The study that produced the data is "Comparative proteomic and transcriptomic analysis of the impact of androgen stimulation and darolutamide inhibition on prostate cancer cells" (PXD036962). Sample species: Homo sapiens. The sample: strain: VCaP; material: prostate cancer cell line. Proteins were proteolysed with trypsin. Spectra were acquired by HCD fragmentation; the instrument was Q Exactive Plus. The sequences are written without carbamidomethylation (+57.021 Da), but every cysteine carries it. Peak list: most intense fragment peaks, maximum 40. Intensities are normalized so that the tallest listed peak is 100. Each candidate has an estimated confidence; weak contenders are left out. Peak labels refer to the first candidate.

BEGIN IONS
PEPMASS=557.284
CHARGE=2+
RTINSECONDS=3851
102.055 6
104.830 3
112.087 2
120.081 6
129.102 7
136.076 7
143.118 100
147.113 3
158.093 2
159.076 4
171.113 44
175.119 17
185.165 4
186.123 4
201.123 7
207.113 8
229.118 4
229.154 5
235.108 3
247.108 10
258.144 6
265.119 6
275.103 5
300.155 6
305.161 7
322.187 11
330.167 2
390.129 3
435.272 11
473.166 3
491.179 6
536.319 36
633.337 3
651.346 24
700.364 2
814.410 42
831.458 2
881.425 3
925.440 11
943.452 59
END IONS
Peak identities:
175.119  y1 +R
322.187  y2 +F
435.272  y3 +L
536.319  y4 +T
651.346  y5 +D
814.410  y6 +Y
943.452  y7 +E
171.113  b2 +AV
300.155  b3 +E
158.093  y1-17
305.161  y2-17
633.337  y5-18
925.440  y7-18
143.118  a2
201.123  internal-VE-28
229.118  internal-VE
330.167  internal-DTL
102.055  immonium E
112.087  immonium R-17
120.081  immonium F
136.076  immonium Y
Interpretation: AVEYDTLFR 99%
Modifications: none | Formula: C51H76N12O16 | Bonds covered: 7 of 8 | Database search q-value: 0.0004 | From protein: AP-1 complex subunit gamma-like 2 (AP1G2, O75843) | Protein's organism: Homo sapiens | Neutral mass: 1112.553 Da | Order not fixed by the main ion series: A1-V2